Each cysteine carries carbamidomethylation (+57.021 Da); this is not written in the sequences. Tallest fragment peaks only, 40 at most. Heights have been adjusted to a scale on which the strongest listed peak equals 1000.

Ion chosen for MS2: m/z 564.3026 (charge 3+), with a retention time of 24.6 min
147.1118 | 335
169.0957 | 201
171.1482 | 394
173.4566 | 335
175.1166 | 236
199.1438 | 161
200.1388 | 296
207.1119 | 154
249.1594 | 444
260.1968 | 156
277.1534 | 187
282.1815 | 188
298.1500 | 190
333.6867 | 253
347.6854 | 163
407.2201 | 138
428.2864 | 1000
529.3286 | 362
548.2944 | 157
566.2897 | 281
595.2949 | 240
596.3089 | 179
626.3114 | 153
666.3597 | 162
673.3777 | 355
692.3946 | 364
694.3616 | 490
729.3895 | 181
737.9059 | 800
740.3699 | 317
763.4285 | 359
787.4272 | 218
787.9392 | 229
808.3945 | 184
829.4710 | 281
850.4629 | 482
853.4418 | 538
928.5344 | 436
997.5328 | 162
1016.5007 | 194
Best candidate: KSHNAGVFSAYTPAIK [0.99]
Monoisotopic mass: 1689.8839 Da
Mass error: +1.2 ppm
Explained intensity: 39%
From protein: Formate acetyltransferase (pflB, D5RDZ7)
Position in protein: 134-149
Precursor neutral mass: 1689.886 Da
Residues whose order the peaks leave open: K1-G6, P13-A14
Explained peaks: y1 = 147.1118, y2 = 260.1968, internal PAI = 282.1815, b6²⁺ = 298.1500, b7²⁺ = 347.6854, y4 = 428.2864, y5 = 529.3286, b6 = 595.2949, y6 = 692.3946, b7 = 694.3616, y14-H2O²⁺ = 729.3895, y7 = 763.4285, y8 = 850.4629, y9 = 997.5328

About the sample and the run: The sample originates from Fusobacterium nucleatum subsp. nucleatum ATCC 23726. Conditions of this sample: strain: ATCC 23726. Digestion was done with trypsin. Instrument = Orbitrap Fusion; fragmentation = HCD.